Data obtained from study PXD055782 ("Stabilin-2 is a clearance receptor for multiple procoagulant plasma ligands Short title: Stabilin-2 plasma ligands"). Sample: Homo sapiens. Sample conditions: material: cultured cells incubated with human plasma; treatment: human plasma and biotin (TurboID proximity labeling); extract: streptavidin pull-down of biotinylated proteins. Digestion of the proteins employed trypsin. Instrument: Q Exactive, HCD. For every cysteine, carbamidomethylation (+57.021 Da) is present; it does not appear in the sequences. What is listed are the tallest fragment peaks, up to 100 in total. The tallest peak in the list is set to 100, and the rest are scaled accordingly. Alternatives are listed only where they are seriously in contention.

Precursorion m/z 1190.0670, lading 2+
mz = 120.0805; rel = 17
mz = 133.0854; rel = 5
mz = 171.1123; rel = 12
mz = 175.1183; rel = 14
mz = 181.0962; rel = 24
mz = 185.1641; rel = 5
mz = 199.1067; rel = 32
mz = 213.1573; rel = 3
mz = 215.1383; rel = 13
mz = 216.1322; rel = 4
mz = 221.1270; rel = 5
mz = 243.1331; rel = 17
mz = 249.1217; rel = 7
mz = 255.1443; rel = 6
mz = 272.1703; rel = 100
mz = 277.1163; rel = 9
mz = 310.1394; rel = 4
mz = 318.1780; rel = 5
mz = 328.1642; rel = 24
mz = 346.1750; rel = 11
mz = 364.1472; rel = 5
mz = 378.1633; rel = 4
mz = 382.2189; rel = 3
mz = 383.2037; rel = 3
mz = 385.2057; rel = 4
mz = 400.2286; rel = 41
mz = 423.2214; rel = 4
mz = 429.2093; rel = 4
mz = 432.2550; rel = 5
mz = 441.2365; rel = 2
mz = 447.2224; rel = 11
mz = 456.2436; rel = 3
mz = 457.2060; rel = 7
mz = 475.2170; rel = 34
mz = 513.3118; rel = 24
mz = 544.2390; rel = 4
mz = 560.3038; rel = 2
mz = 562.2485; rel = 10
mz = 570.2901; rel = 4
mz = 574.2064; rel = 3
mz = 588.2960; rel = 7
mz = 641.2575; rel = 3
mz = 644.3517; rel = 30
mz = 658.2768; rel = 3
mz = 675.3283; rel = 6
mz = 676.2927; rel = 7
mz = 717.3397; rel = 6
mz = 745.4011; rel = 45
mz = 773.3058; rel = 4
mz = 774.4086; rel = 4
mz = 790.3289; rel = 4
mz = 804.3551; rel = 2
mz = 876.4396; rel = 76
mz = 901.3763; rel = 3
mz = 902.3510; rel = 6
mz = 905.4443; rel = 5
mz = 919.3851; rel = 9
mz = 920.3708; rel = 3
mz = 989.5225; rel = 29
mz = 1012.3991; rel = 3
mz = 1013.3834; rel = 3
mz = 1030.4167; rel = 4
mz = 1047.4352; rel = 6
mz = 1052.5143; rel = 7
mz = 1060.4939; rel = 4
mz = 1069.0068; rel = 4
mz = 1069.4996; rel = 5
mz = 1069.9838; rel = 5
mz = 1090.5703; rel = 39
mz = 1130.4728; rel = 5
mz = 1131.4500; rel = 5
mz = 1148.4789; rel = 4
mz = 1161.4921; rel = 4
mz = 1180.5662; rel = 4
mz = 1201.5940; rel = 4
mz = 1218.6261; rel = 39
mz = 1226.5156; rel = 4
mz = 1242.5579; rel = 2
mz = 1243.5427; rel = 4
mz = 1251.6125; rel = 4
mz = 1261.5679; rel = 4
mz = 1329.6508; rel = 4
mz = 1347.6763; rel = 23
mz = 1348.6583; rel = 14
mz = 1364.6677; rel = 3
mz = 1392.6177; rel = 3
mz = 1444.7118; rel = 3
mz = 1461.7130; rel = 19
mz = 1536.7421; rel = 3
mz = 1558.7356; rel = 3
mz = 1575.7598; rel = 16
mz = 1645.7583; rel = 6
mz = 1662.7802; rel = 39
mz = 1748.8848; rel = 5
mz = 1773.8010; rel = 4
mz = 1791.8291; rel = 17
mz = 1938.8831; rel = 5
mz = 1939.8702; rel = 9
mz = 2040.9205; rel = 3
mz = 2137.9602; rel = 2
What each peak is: 272.1703 (y(2)), 876.4396 (y(7)), 745.4011 (y(6)), 400.2286 (y(3)), 1662.7802 (y(14)), 1090.5703 (y(9)), 1218.6261 (y(10)), 475.2170 (int EPTF), 199.1067 (int PT), 644.3517 (y(5)), 989.5225 (y(8)), 181.0962 (int PT-H2O), 328.1642 (int PTF-H2O), 513.3118 (y(4)), 1347.6763 (y(11)), 1461.7130 (y(12)), 1791.8291 (y(15)), 120.0805 (Imm-F), 243.1331 (b(2)), 1575.7598 (y(13)), 175.1183 (y(1)), 215.1383 (a(2)), 171.1123 (int PT-CO), 346.1750 (int PTF), 447.2224 (int TIMT), 562.2485 (int PTFES), 1939.8702 (y(16)+i), 277.1163 (int FE), 676.2927 (int PTFESN), 249.1217 (int TF), 588.2960 (b(5)), 717.3397 (b(6)), 1645.7583 (y(14)-NH3), 255.1443 (y(2)-NH3), 1069.4996 (y(18)^2+i), 364.1472 (int FES), 1938.8831 (y(16)), 221.1270 (int TF-CO), 570.2901 (b(5)-H2O), 423.2214 (b(4)-H2O), 1060.4939 (y(18)-NH3^2), 378.1633 (int TFE), 1201.5940 (y(10)-NH3), 1329.6508 (y(11)-H2O), 1161.4921 (b(10)), 1069.0068 (y(18)^2), 1558.7356 (y(13)-NH3), 382.2189 (y(3)-H2O), 383.2037 (y(3)-NH3), 560.3038 (a(5)), 441.2365 (b(4))
Peptide call: LEPTFESNNEQTIMTMLQPR, high, 99%
Monoisotopic mass: 2378.1246 Da | Explained intensity: 81% | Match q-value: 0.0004 | Protein: Stabilin-2 (STAB2, Q8WWQ8) | Species: Homo sapiens